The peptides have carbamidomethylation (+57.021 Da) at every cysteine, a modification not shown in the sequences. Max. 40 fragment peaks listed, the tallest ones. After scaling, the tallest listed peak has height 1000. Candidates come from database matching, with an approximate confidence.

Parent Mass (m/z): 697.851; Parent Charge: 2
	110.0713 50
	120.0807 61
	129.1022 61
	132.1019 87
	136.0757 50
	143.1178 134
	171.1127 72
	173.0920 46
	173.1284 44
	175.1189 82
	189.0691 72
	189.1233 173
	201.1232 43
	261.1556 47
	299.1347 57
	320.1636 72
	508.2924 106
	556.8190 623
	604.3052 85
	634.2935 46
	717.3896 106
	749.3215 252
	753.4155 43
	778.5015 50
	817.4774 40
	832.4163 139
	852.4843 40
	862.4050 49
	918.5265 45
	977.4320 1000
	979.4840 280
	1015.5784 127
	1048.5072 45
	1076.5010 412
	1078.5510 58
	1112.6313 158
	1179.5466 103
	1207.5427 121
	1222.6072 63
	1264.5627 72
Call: ATGSVFDISNLDR
Reliability: high, 99%
PTMs: none
Chemical formula: C59H95N17O22
Explained intensity: 19%
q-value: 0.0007
Termini: one end was not made by the enzyme
Order not fixed by the main ion series: A1-T2, G3-S4, S9-D12
Identified fragments:
	110.0713 50 [none]
	120.0807 61 [immonium F]
	129.1022 61 [none]
	132.1019 87 [none]
	136.0757 50 [none]
	143.1178 134 [none]
	171.1127 72 [none]
	173.0920 46 [b2]
	173.1284 44 [none]
	175.1189 82 [y1]
	189.0691 72 [none]
	189.1233 173 [none]
	201.1232 43 [none]
	261.1556 47 [none]
	299.1347 57 [b4-H2O]
	320.1636 72 [none]
	508.2924 106 [none]
	556.8190 623 [none]
	604.3052 85 [y5]
	634.2935 46 [none]
	717.3896 106 [y6]
	749.3215 252 [none]
	753.4155 43 [none]
	778.5015 50 [none]
	817.4774 40 [none]
	832.4163 139 [y7]
	852.4843 40 [none]
	862.4050 49 [none]
	918.5265 45 [none]
	977.4320 1000 [none]
	979.4840 280 [y8]
	1015.5784 127 [none]
	1048.5072 45 [none]
	1076.5010 412 [none]
	1078.5510 58 [y9]
	1112.6313 158 [none]
	1179.5466 103 [none]
	1207.5427 121 [none]
	1222.6072 63 [y11]
	1264.5627 72 [none]

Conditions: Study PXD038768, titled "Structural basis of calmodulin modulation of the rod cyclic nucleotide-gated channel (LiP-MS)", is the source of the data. The biological source of the sample is Bos taurus. The sample: material: rod outer segment membranes. Cleaved with trypsin. Spectra were acquired by HCD fragmentation; the instrument was Orbitrap Exploris 480.